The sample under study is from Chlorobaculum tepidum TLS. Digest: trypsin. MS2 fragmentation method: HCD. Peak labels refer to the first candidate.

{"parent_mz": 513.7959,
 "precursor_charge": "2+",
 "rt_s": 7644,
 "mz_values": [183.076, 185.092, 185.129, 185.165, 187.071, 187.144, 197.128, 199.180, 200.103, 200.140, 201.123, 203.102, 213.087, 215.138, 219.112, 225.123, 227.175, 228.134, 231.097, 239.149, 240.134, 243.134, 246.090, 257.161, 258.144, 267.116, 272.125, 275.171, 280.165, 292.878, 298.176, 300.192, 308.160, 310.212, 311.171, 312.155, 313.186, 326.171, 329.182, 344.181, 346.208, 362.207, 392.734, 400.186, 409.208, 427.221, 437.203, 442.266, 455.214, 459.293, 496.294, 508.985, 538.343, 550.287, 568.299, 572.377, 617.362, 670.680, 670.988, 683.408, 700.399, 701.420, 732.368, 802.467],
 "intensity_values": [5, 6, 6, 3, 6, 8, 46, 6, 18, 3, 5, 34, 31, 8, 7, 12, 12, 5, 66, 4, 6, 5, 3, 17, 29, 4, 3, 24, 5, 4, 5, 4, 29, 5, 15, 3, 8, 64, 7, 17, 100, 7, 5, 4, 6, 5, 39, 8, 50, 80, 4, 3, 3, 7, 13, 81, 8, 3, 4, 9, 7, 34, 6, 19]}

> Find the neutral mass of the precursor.
1025.577 Da, i.e. (m/z − 1.00728) × 2.

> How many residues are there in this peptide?
9 amino acid residues.

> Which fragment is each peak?
- int(IA), 185.129
- int(IT-CO), 187.144
- a2, 197.128
- int(LI-CO), 199.180
- int(AQ), 200.103
- int(TE-CO), 203.102
- int(TE-H2O), 213.087
- int(IT), 215.138
- b2, 225.123
- int(LI), 227.175
- int(TE), 231.097
- int(EL), 243.134
- y2-H2O, 257.161
- y2-NH3, 258.144
- y2, 275.171
- a3, 298.176
- b3-H2O, 308.160
- int(IAQ), 313.186
- b3, 326.171
- y3-NH3, 329.182
- int(ITE), 344.181
- y3, 346.208
- y7-H2O++, 392.734
- a4, 427.221
- b4-H2O, 437.203
- y4-NH3, 442.266
- b4, 455.214
- y4, 459.293
- b5-H2O, 550.287
- b5, 568.299
- y5, 572.377
- y6-H2O, 683.408
- y6, 701.420
- y7, 802.467

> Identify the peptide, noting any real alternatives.
(-17.03)-QITELIAQK (prob. 0.99)

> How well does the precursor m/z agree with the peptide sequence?
Calculated m/z 513.7951 implies an error of +1.5 ppm.

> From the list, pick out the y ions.
y2, y3, y4, y5, y6 and y7.

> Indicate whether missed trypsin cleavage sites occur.
There are none.